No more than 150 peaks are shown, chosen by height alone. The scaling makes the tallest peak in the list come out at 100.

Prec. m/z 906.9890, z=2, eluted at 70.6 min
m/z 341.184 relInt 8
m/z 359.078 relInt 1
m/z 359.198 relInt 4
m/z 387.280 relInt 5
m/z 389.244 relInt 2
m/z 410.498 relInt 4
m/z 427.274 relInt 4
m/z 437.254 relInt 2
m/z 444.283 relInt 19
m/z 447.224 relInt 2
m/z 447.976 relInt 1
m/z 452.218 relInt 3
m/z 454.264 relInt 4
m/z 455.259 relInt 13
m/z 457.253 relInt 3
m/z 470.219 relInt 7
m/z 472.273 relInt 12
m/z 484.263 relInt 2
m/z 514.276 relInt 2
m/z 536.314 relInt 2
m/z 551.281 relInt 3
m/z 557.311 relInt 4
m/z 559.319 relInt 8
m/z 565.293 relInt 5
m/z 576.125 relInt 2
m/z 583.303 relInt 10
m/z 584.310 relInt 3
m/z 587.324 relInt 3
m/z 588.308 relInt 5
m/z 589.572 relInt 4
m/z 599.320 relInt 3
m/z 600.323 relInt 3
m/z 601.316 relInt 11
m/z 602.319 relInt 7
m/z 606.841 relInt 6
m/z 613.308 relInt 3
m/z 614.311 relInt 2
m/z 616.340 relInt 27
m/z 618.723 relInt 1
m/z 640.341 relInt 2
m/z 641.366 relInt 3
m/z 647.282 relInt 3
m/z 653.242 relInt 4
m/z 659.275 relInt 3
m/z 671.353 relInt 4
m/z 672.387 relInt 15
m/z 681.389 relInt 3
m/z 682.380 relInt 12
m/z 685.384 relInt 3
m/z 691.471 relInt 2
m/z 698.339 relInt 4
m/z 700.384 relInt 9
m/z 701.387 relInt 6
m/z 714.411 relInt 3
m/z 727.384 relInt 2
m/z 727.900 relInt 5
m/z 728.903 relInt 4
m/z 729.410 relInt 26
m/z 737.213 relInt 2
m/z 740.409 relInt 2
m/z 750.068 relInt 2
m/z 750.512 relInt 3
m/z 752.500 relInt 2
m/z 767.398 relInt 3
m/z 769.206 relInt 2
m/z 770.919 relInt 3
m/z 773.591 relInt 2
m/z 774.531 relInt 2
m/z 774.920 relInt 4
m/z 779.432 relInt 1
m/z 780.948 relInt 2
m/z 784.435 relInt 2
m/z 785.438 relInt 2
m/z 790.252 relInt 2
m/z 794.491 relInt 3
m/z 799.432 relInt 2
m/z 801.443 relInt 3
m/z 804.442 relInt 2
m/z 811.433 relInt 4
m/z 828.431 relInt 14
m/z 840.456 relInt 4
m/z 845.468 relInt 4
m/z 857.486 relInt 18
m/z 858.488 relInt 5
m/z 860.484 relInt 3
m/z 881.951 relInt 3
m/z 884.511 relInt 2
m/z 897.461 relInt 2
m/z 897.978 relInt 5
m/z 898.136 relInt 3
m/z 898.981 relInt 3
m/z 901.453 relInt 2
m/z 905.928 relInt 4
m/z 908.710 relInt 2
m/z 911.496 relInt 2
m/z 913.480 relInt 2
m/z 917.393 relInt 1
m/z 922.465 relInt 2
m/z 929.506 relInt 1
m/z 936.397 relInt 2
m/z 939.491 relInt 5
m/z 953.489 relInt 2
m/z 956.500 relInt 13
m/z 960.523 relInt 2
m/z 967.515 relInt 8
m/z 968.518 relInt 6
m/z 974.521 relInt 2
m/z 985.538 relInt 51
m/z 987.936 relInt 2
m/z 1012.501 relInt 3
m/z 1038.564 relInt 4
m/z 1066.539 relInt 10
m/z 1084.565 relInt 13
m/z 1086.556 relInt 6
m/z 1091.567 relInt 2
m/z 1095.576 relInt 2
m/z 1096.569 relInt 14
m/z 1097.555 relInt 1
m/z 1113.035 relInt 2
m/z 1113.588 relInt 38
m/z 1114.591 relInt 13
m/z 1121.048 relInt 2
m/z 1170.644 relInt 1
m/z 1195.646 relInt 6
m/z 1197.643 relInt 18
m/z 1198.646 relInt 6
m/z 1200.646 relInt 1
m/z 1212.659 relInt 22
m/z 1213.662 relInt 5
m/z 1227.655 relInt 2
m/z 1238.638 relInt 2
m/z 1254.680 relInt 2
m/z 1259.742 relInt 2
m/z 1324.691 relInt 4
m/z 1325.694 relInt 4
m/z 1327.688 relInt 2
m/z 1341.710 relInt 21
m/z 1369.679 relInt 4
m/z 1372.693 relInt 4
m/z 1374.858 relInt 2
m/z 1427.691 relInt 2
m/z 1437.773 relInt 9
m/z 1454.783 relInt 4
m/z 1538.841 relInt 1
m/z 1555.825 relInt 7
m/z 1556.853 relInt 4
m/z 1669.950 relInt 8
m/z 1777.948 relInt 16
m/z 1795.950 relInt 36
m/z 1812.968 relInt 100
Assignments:
444.283 → y4
559.319 → y5
616.340 → y6
729.410 → y7
857.486 → y8
985.538 → y9
1113.588 → y10
557.311 → y10 2+
1212.659 → y11
606.841 → y11 2+
1341.710 → y12
671.353 → y12 2+
1454.783 → y13
727.900 → y13 2+
1555.825 → y14
359.198 → b4
472.273 → b5
601.316 → b6
700.384 → b7
828.431 → b8
956.500 → b9
1084.565 → b10
1197.643 → b11
1254.680 → b12
1369.679 → b13
427.274 → y4-NH3
599.320 → y6-NH3
840.456 → y8-NH3
967.515 → y9-H2O
484.263 → y9-H2O 2+
1095.576 → y10-H2O
1096.569 → y10-NH3
1195.646 → y11-NH3
1324.691 → y12-NH3
1437.773 → y13-NH3
1538.841 → y14-NH3
341.184 → b4-H2O
454.264 → b5-H2O
583.303 → b6-H2O
682.380 → b7-H2O
811.433 → b8-NH3
939.491 → b9-NH3
1066.539 → b10-H2O
672.387 → a7
897.978 → precursor-H2O 2+
1812.968 → precursor
584.310 → b6-H2O M+1
602.319 → b6 M+1
701.387 → b7 M+1
858.488 → y8 M+1
968.518 → y9-H2O M+1
1114.591 → y10 M+1
1198.646 → b11 M+1
1213.662 → y11 M+1
1325.694 → y12-NH3 M+1
Top hit: SGLTLEVQQQLGDGVIR
Estimated probability: 99%
Competing matches: none in contention
Chemical formula: C77H133N23O27 | Bonds covered: 11 of 16 | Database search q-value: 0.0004 | Order taken from the database: S1-L3, G14-R17

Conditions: Proteolysis: trypsin. Data acquired on timsTOF Pro.